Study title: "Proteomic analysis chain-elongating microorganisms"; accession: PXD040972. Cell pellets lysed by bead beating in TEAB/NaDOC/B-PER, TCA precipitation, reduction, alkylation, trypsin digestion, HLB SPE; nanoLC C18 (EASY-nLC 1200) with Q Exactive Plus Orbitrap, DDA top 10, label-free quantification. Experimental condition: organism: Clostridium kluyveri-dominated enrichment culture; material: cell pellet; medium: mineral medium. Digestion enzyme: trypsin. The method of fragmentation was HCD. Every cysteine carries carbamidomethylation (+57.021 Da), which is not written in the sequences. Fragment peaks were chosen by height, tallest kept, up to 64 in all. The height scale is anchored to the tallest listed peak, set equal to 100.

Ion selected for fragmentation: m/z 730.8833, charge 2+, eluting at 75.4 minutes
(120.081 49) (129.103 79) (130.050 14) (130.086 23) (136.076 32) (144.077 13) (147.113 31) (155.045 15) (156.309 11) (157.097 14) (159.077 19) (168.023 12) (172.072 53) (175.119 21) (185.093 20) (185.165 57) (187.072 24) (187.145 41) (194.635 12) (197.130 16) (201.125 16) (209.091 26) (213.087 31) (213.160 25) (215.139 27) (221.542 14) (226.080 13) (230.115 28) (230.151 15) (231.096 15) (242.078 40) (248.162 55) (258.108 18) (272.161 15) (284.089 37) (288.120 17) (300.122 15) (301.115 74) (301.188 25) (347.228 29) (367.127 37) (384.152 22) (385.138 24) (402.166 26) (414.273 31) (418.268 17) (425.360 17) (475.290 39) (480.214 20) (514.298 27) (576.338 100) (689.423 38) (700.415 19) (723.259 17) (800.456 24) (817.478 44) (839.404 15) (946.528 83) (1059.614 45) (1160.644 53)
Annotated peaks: 147.113 y1 | 248.162 y2 | 347.228 y3 | 418.268 y4 | 475.290 y5 | 576.338 y6 | 689.423 y7 | 817.478 y8 | 946.528 y9 | 1059.614 y10 | 1160.644 y11 | 172.072 b2 | 301.115 b3 | 402.166 b4 | 129.103 y1-H2O | 130.086 y1-NH3 | 230.151 y2-H2O | 800.456 y8-NH3 | 155.045 b2-NH3 | 284.089 b3-NH3 | 384.152 b4-H2O | 385.138 b4-NH3 | 144.077 a2 | 159.077 int(TG) | 187.072 int(GE) | 187.145 int(TI-CO) | 197.130 int(TI-H2O) | 201.125 int(VT) | 213.087 int(ET-H2O) | 215.139 int(TI) | 230.115 int(TGA) | 231.096 int(ET) | 258.108 int(EQ) | 272.161 int(ITG) | 288.120 int(GET)
Shortlist:
1. NGETIEQITGAVTK | 99%
PTMs: none
Elemental formula: C61H105N17O24
Precursor mass error: +0.1 ppm
Share of listed intensity explained: 67%
Measured neutral mass: 1459.752 Da
Order not shown by the fragments: N1-G2